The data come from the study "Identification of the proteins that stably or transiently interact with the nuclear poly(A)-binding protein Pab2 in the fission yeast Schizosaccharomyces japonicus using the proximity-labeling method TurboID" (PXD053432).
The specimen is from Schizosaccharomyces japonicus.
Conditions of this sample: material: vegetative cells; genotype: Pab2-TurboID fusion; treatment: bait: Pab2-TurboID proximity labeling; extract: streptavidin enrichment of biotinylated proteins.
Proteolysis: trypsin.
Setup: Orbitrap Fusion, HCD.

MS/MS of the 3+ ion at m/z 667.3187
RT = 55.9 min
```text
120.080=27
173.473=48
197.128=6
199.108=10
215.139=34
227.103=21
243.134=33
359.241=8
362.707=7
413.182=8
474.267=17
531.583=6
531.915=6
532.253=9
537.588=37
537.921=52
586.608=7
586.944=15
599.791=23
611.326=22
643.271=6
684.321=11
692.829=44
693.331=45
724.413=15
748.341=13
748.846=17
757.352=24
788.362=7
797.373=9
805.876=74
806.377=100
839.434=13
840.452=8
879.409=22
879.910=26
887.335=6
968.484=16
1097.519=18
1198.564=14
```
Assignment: ELFPEWTEEDLHDALR
Probability correct: 0.99
PTMs: none; Calculated monoisotopic mass: 1998.9323 Da; Precursor mass error: +1.0 ppm; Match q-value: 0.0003; Protein: RNA polymerase II degradation factor 1 (def1, B6K1K5); Order taken from the database: E1-L2, A14-R16
Assigned peaks: imm. F 120.080; internal-PE-CO 199.108; a(2) 215.139; internal-PE 227.103; b(2) 243.134; y(3) 359.241; y(6)^2 362.707; internal-PEW 413.182; y(4) 474.267; y(13)^3 537.588; y(13)^3+i 537.921; y(14)^3 586.608; y(14)^3+i 586.944; y(10)^2 599.791; y(5) 611.326; internal-PEWTE 643.271; y(11)-NH3^2 684.321; y(11)^2 692.829; y(11)^2+i 693.331; y(6) 724.413; y(12)-H2O^2 748.341; y(12)-NH3^2 748.846; y(12)^2 757.352; y(13)-NH3^2 797.373; y(13)^2 805.876; y(13)^2+i 806.377; y(7) 839.434; y(14)^2 879.409; y(14)^2+i 879.910; y(8) 968.484; y(9) 1097.519; y(10) 1198.564